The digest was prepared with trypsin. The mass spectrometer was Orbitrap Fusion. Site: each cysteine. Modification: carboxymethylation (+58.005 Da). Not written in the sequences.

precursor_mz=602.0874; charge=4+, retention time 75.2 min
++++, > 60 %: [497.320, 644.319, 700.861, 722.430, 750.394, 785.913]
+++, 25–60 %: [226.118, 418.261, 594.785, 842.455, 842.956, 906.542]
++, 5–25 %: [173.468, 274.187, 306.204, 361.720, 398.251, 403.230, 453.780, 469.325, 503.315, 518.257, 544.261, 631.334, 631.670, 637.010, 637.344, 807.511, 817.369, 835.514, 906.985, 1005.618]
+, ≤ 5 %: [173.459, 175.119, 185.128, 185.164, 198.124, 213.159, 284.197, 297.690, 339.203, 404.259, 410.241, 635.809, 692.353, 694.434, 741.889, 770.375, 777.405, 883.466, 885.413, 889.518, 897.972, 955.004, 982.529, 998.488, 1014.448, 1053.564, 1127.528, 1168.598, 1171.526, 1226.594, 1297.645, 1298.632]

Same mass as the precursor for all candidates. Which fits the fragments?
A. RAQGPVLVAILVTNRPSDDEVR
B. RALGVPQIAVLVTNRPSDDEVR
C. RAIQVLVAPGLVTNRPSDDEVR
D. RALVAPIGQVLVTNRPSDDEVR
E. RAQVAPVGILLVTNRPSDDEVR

Answer: B (RALGVPQIAVLVTNRPSDDEVR). Ion types: b and y; matched: 14 for A, 24 for B, 11 for C, 14 for D and 14 for E.

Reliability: 99%
Ion assignments: y1 175.119, int(AL) 185.128, int(VL-28) 185.164, int(PQ-28) 198.124, int(VL) 213.159, int(PQ) 226.118, y2 274.187, int(IAV) 284.197, b6^2 297.690, int(PQI) 339.203, b7^2 361.720, b4 398.251, y3 403.230, int(PQIA) 410.241, b8^2 418.261, b9^2 453.780, a5 469.325, b5 497.320, b10^2 503.315, y4 518.257, y9^2 544.261, y10^2 594.785, y11-17^2 635.809, y17^3 637.010, y17^3 isotope 637.344, y11^2 644.319, y12-17^2 692.353, a7 694.434, y12^2 700.861, b7 722.430, y13^2 750.394, y14-17^2 777.405, y14^2 785.913, y7 817.369, b8 835.514, y15^2 842.455, y15^2 isotope 842.956, b9-17 889.518, y16-17^2 897.972, y17^2 955.004, b10 1005.618, y10-17 1171.526